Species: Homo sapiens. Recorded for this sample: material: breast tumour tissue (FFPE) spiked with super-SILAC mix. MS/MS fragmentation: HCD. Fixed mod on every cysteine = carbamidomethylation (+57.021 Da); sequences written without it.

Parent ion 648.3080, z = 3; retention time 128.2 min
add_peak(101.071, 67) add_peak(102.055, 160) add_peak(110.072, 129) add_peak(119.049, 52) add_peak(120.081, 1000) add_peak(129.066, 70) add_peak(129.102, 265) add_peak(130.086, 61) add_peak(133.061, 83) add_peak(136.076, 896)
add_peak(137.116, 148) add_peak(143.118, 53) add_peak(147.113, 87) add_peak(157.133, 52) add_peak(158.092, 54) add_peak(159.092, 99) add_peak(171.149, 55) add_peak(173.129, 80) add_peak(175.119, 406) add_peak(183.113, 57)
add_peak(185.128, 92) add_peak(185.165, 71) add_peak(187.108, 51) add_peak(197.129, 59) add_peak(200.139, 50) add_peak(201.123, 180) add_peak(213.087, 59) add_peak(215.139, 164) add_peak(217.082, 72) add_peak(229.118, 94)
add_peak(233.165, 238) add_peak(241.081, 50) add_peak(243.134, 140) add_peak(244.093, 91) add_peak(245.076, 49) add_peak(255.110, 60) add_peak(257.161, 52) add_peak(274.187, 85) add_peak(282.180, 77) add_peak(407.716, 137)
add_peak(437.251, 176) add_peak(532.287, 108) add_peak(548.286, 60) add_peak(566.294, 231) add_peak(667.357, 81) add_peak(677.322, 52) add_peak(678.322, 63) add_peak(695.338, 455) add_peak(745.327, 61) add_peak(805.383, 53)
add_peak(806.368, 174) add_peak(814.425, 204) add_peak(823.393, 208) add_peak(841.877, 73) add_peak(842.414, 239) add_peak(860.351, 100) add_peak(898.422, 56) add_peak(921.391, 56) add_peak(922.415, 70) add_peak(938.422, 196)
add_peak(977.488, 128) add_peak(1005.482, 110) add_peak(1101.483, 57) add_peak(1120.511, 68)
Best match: FLDRYFYN[Deamidated]QEEYVR
Reliability: 0.99
Mods: deamidation on N8; Chemical formula: C91H123N21O27; Precursor error: +6.4 ppm; Bond coverage: 10 of 13; Precursor neutral mass: 1941.902 Da; Residues the ladder does not order: D3-R4, Y5-F6, Q9-E10
Assignments:
add_peak(101.071, 67)(immonium Q) add_peak(102.055, 160)(immonium E) add_peak(110.072, 129)(?) add_peak(119.049, 52)(?) add_peak(120.081, 1000)(immonium F) add_peak(129.066, 70)(?) add_peak(129.102, 265)(?) add_peak(130.086, 61)(?) add_peak(133.061, 83)(?) add_peak(136.076, 896)(immonium Y)
add_peak(137.116, 148)(?) add_peak(143.118, 53)(?) add_peak(147.113, 87)(?) add_peak(157.133, 52)(?) add_peak(158.092, 54)(y1-NH3+) add_peak(159.092, 99)(?) add_peak(171.149, 55)(?) add_peak(173.129, 80)(?) add_peak(175.119, 406)(y1+) add_peak(183.113, 57)(?)
add_peak(185.128, 92)(?) add_peak(185.165, 71)(?) add_peak(187.108, 51)(?) add_peak(197.129, 59)(?) add_peak(200.139, 50)(?) add_peak(201.123, 180)(internal LD-CO) add_peak(213.087, 59)(?) add_peak(215.139, 164)(?) add_peak(217.082, 72)(?) add_peak(229.118, 94)(internal LD)
add_peak(233.165, 238)(a2+) add_peak(241.081, 50)(?) add_peak(243.134, 140)(?) add_peak(244.093, 91)(internal N[Deamidated]Q) add_peak(245.076, 49)(?) add_peak(255.110, 60)(?) add_peak(257.161, 52)(y2-NH3+) add_peak(274.187, 85)(y2+) add_peak(282.180, 77)(?) add_peak(407.716, 137)(?)
add_peak(437.251, 176)(y3+) add_peak(532.287, 108)(b4+) add_peak(548.286, 60)(y4-H2O+) add_peak(566.294, 231)(y4+) add_peak(667.357, 81)(?) add_peak(677.322, 52)(y5-H2O+) add_peak(678.322, 63)(b5-NH3+) add_peak(695.338, 455)(?) add_peak(745.327, 61)(?) add_peak(805.383, 53)(y6-H2O+)
add_peak(806.368, 174)(y6-NH3+) add_peak(814.425, 204)(a6+) add_peak(823.393, 208)(y6+) add_peak(841.877, 73)(y12++) add_peak(842.414, 239)(b6+) add_peak(860.351, 100)(?) add_peak(898.422, 56)(y13++) add_peak(921.391, 56)(y7-NH3+) add_peak(922.415, 70)(?) add_peak(938.422, 196)(y7+)
add_peak(977.488, 128)(a7+) add_peak(1005.482, 110)(b7+) add_peak(1101.483, 57)(y8+) add_peak(1120.511, 68)(b8+)